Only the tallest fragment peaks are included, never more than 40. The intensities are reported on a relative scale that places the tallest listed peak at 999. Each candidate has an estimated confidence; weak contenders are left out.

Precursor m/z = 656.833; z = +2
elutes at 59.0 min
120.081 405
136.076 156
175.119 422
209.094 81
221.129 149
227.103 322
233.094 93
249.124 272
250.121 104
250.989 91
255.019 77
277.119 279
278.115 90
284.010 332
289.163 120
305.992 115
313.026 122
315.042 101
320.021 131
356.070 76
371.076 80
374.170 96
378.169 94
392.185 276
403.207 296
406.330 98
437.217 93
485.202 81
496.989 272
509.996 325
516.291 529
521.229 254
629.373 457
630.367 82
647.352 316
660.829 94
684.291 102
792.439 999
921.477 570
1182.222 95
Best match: (ac)-TTFEYLINNR (confident, 99%)
Modifications: acetylation on the N-terminus; Elemental formula: C59H89N15O19; Calculated mass: 1311.6459 Da; Intensity explained: 66%; Bonds covered: 7 of 9; Organism: Homo sapiens
Peak annotations: y1 (175.119); y2 (289.163); y3 (403.207); y4 (516.291); y5 (629.373); y6 (792.439); y7 (921.477); b3 (392.185); b4 (521.229); b5 (684.291); b2-H2O (227.103); b3-H2O (374.170); int. TF-CO (221.129); int. TF (249.124); int. FE (277.119); int. TFE (378.169); immonium F (120.081); immonium Y (136.076)

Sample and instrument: Organism: Homo sapiens. Fragmentation used: HCD.